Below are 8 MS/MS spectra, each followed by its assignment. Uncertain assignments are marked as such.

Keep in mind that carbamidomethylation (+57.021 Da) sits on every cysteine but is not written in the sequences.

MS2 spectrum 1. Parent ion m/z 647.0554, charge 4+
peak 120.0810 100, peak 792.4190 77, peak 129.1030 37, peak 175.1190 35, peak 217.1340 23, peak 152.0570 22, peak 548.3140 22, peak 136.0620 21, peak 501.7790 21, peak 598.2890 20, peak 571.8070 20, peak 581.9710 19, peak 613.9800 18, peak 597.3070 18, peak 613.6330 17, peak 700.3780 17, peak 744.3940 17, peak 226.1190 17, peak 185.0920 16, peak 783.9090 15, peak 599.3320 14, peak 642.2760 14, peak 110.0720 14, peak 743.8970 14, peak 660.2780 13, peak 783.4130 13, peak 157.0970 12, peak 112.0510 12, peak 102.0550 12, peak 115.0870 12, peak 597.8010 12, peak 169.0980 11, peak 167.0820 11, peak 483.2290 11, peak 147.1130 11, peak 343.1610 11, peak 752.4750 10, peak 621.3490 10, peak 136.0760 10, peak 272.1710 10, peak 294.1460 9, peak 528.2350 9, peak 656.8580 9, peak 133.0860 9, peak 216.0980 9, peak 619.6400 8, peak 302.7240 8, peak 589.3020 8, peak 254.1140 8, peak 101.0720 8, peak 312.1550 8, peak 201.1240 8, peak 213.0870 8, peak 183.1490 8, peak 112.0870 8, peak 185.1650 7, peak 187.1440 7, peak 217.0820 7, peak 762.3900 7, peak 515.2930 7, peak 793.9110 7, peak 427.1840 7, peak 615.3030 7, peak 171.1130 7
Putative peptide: ETVDTNPFPSSAVAS(+79.97)PTTAGRFPR
P(correct): 90%
Other possibilities: none found
Calculated monoisotopic mass: 2584.1959 Da | Residues the ladder does not order: E1-N6, P7-S15, P16-F22
Peak labels: 120.08 imm. F | 792.42 y16-H3PO4++ | 175.12 y1 | 501.78 y9++ | 571.81 y11-H3PO4++ | 700.38 y14-H3PO4++ | 744.39 y15-H3PO4++ isotope | 642.28 b6-H2O | 743.90 y15-H3PO4++ | 660.28 b6 | 102.06 a1 | 343.16 int PSSA | 621.35 y12-H3PO4++ | 272.17 y2 | 528.24 b5-H2O | 656.86 y13-H3PO4++ | 312.16 b3-H2O | 213.09 b2-H2O | 112.09 imm. R-NH3 | 427.18 b4-H2O

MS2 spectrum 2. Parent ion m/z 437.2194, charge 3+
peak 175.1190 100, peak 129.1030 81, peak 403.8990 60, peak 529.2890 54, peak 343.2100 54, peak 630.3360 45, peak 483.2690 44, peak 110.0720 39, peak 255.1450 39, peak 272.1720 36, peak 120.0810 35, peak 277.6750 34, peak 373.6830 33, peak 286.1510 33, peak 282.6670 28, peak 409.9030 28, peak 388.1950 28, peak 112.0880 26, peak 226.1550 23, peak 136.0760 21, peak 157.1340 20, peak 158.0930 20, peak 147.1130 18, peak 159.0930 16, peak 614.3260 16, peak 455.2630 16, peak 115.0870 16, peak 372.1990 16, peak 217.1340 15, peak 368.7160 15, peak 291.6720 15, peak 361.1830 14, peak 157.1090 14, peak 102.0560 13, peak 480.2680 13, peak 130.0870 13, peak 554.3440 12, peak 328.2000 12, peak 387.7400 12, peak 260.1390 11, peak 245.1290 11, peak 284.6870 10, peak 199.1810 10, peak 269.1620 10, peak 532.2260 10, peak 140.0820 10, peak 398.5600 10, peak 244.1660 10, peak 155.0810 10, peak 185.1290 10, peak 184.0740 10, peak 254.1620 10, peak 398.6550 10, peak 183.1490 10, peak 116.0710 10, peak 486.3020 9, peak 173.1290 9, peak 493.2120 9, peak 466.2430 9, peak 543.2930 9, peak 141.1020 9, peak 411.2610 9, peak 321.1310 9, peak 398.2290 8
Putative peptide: RES(+79.97)KVTWAPR
P(correct): 99%
Other possibilities: none found
Calculated monoisotopic mass: 1308.6340 Da | Residues the ladder does not order: R1-E2, S3-V5
Peak labels: 175.12 y1 | 529.29 y4 | 343.21 y3 | 630.34 y5 | 483.27 b4-H3PO4 | 255.15 y2-NH3 | 272.17 y2 | 286.15 b2 | 112.09 imm. R-NH3 | 158.09 y1-NH3 | 159.09 imm. W | 291.67 b5-H3PO4++ | 157.11 y1-H2O | 102.06 imm. E | 254.16 y2-H2O

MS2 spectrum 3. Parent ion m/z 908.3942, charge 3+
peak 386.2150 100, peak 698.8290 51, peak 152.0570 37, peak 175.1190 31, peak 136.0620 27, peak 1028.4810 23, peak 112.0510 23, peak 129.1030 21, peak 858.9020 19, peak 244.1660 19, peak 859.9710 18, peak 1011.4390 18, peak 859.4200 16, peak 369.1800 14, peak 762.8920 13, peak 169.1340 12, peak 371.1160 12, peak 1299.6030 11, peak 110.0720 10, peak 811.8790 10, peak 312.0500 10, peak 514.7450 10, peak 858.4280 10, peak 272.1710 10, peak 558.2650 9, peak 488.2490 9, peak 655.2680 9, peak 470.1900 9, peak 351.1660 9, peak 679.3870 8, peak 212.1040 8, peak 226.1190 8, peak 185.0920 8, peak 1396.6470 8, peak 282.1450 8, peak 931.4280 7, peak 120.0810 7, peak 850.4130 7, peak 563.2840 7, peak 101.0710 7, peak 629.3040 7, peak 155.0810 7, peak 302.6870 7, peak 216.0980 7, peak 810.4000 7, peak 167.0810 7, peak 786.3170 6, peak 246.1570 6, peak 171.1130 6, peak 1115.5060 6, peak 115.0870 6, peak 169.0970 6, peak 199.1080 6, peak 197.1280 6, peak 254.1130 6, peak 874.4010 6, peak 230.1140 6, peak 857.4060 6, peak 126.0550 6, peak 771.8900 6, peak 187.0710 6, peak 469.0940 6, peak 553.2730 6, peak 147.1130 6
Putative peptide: ADS(+79.97)DVGQMTLQTPPSSPGSSAAGDPNR
P(correct): 90%
Other possibilities: none found
Calculated monoisotopic mass: 2722.1542 Da | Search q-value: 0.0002 | Residues the ladder does not order: A1-D2, S3-D4, V5-T12, P14-S15, S19-A21, G23-D24, P25-N26
Peak labels: 386.22 y3 | 698.83 y15++ | 175.12 y1 | 1028.48 y11 | 1011.44 y11-NH3 | 369.18 int PPSS | 371.12 b4-H3PO4 | 1299.60 y14 | 514.75 y11++ | 558.27 y5 | 655.27 b7-H3PO4 | 470.19 b5-H3PO4 | 212.10 int PN | 185.09 int PS | 1396.65 y15 | 282.15 int PPS | 931.43 y10 | 101.07 imm. Q | 629.30 y6 | 155.08 int PG | 167.08 int PS-H2O | 786.32 b8-H3PO4 | 171.11 int TP-CO | 1115.51 y12 | 199.11 int TP | 874.40 y9 | 230.11 int QT | 187.07 b2 | 469.09 b4

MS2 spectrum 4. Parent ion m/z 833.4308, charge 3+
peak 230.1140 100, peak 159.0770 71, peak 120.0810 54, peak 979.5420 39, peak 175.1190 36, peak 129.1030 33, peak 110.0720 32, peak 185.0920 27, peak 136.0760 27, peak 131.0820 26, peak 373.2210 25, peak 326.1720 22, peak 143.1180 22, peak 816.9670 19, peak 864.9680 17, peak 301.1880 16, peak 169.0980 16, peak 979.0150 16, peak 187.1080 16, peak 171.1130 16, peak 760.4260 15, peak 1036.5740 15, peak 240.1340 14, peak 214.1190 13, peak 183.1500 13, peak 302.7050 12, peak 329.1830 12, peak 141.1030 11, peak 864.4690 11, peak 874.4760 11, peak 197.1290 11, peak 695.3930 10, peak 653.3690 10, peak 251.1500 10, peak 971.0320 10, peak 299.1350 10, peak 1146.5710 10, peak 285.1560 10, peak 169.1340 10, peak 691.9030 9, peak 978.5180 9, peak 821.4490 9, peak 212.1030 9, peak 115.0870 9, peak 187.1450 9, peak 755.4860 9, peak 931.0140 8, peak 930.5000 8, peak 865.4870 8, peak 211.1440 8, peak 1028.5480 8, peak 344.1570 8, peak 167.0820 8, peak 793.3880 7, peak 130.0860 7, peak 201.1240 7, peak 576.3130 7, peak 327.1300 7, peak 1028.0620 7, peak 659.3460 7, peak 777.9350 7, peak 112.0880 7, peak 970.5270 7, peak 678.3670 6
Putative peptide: SAAVNPLDLHTLTTTGIPRS(+79.97)PTR
P(correct): 85%
Other possibilities: none found
Calculated monoisotopic mass: 2497.2690 Da | Residues the ladder does not order: S1-A2, P6-L7, D8-S20, P21-T22
Peak labels: 230.11 b3 | 159.08 b2 | 979.54 y18-H3PO4++ | 175.12 y1 | 110.07 imm. H | 131.08 a2 | 373.22 y3 | 326.17 int PLD | 143.12 int AV-CO | 816.97 y15-H3PO4++ | 301.19 a4 | 171.11 int AV | 760.43 y14-H3PO4++ | 1036.57 y19-H3PO4++ | 214.12 int VN | 183.15 int PL-CO | 329.18 b4 | 874.48 y16-H3PO4++ | 695.39 y6-H3PO4 | 653.37 b7 | 251.15 int LH | 971.03 b19-H2O++ | 285.16 int AVN | 212.10 b3-H2O | 931.01 y17-H3PO4++ | 211.14 int PL | 1028.55 y18++ | 576.31 int PLDLH | 112.09 imm. R-NH3

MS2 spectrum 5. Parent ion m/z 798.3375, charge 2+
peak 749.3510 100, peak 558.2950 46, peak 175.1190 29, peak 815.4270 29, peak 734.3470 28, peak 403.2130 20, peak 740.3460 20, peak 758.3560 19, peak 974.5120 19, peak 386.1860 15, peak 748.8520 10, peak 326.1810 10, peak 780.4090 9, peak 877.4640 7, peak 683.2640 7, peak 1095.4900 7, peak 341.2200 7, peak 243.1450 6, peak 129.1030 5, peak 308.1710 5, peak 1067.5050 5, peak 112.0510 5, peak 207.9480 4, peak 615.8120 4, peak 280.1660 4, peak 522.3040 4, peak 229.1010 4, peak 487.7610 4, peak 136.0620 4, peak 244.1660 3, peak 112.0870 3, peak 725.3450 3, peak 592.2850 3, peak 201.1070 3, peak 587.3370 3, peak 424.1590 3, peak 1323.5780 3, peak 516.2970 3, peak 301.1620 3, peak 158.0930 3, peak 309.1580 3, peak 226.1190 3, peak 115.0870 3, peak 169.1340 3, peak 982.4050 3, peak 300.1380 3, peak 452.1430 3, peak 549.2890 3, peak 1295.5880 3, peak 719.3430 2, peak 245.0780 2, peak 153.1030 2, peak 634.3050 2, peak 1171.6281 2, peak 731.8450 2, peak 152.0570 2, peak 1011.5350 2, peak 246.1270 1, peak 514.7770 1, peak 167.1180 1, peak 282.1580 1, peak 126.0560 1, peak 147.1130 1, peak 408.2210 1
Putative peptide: (-17.03)-QSS(+79.97)DSGRPMAIPMR
P(correct): 80%
Other possibilities: (-17.03)-QS(+79.97)SDSGRPMAIPMR (confidence 15%)
Peak labels under the best match: 749.35 prec-H3PO4++ | 558.30 y10++ | 175.12 y1 | 815.43 y7 | 403.21 y3 | 386.19 y3-NH3 | 1095.49 b11-H3PO4 | 615.81 y11++ | 229.10 int PM | 112.09 imm. R-NH3 | 201.11 int PM-CO | 587.34 y5 | 1323.58 b13-H3PO4 | 516.30 y4 | 301.16 int SGR | 158.09 y1-NH3 | 982.41 b10-H3PO4 | 300.14 int PMA | 549.29 y10-H2O++ | 514.78 y9++ | 408.22 y7++

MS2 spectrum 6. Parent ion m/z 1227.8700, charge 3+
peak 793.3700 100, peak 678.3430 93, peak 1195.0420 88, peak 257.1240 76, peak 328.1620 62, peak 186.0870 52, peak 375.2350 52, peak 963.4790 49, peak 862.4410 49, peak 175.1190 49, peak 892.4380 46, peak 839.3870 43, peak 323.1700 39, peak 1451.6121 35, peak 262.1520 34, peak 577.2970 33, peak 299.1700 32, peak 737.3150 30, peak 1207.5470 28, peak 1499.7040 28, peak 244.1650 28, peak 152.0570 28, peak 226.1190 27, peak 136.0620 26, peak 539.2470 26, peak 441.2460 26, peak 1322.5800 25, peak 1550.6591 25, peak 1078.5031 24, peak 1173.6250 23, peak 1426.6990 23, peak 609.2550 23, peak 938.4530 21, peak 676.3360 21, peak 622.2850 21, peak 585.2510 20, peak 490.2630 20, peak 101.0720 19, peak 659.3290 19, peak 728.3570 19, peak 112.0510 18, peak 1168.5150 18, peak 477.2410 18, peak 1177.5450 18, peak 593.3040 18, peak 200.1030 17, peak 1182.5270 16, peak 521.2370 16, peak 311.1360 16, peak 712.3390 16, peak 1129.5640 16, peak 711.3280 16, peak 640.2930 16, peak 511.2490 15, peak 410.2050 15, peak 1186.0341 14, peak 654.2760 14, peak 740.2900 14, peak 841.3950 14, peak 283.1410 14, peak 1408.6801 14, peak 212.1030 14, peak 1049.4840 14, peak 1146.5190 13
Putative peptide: ANAAITS(+79.97)PTEEQPPQSETAQVEDEDAVDTSDLSR
P(correct): 85%
Other possibilities: ANAAITSPT(+79.97)EEQPPQSETAQVEDEDAVDTSDLSR (confidence 5%); ANAAIT(+79.97)SPTEEQPPQSETAQVEDEDAVDTSDLSR (confidence 5%)
Calculated monoisotopic mass: 3680.5850 Da | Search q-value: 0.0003 | Residues the ladder does not order: A1-N2, T6-Q12, P14-V21
Peak labels under the best match: 793.37 y7 | 678.34 y6 | 1195.04 y22++ | 257.12 b3 | 328.16 b4 | 186.09 b2 | 375.24 y3 | 963.48 y9 | 175.12 y1 | 892.44 y8 | 323.17 int QPP | 1451.61 y13 | 262.15 y2 | 577.30 y5 | 299.17 int AQV | 1207.55 y11 | 226.12 int QP | 539.25 int PPQSE | 441.25 b5 | 1322.58 y12 | 1078.50 y10 | 938.45 b10-H3PO4 | 585.25 int PTEEQ | 490.26 y4 | 101.07 imm. Q | 200.10 int AQ | 311.14 b4-NH3 | 640.29 int PPQSET | 410.21 int PPQS | 1186.03 y22-H2O++ | 1146.52 y21++

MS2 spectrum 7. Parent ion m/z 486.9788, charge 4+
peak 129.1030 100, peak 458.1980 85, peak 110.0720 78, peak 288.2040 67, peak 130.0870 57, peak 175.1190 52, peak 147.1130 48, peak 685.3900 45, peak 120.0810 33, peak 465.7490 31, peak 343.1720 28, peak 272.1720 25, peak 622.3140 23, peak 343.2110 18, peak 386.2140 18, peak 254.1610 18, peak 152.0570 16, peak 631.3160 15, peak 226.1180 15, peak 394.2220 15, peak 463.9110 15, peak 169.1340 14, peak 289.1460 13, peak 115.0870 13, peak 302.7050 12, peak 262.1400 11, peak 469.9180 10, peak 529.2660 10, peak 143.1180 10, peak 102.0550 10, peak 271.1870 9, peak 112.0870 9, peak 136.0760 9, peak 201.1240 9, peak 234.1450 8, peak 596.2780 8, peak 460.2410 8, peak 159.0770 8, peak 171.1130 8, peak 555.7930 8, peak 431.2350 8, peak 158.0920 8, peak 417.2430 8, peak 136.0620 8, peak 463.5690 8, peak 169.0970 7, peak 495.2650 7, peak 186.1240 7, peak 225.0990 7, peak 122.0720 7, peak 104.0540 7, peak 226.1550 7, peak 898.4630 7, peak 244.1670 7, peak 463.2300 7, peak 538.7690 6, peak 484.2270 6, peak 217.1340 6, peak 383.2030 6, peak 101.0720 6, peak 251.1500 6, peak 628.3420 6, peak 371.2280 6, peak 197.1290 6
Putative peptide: DARDPERPRPQS(+79.97)PTDK
P(correct): 90%
Other possibilities: none found
Calculated monoisotopic mass: 1943.8851 Da | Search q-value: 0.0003 | Residues the ladder does not order: D1-R3, P5-S12, P13-T14
Peak labels: 129.10 y1-H2O | 458.20 b4 | 130.09 y1-NH3 | 147.11 y1 | 343.17 b3 | 262.14 y2 | 529.27 y5-H3PO4 | 102.06 imm. E | 112.09 imm. R-NH3 | 460.24 y4 | 159.08 a2 | 538.77 b9-NH3++ | 383.20 int PER | 101.07 imm. Q

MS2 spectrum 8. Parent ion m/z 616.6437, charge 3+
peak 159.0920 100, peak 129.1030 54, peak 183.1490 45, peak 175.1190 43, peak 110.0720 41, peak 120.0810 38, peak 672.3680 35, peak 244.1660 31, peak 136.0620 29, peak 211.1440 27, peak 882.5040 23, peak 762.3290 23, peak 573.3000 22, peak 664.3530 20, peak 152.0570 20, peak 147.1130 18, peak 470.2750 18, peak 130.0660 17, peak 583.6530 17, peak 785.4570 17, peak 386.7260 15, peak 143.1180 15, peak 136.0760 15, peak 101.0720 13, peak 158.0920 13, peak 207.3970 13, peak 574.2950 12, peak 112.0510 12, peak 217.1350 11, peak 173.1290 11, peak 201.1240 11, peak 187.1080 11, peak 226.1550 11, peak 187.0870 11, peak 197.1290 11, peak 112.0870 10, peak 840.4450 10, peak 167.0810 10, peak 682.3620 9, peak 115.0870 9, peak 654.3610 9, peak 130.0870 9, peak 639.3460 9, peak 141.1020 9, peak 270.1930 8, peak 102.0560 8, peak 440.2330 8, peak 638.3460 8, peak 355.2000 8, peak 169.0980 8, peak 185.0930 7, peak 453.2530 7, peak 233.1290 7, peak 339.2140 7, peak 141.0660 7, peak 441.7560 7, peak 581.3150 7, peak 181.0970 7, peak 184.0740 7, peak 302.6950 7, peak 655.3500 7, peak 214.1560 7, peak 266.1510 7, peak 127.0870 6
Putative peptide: RLS(+79.97)NAGTWPLVSNQPK
P(correct): 98%
Other possibilities: none found
Calculated monoisotopic mass: 1846.9091 Da | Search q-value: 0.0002 | Residues the ladder does not order: R1-L2, S3-W8, S12-Q14
Peak labels: 159.09 imm. W | 129.10 y1-H2O | 672.37 y6 | 244.17 y2 | 882.50 y8 | 762.33 b7-H2O | 573.30 y5 | 147.11 y1 | 785.46 y7 | 101.07 imm. Q | 226.16 y2-H2O | 112.09 imm. R-NH3 | 682.36 b7-H3PO4 | 654.36 y6-H2O | 130.09 y1-NH3 | 639.35 int PLVSNQ | 270.19 b2 | 355.20 y3-NH3 | 453.25 b4-H3PO4 | 339.21 b3-H3PO4 | 441.76 y8++ | 581.32 b6-H3PO4 | 127.09 b2-NH3++

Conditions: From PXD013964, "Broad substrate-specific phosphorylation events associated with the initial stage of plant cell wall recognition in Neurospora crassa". Sampled organism(s): Neurospora crassa. The proteins had been digested by trypsin. The instrument was Q Exactive.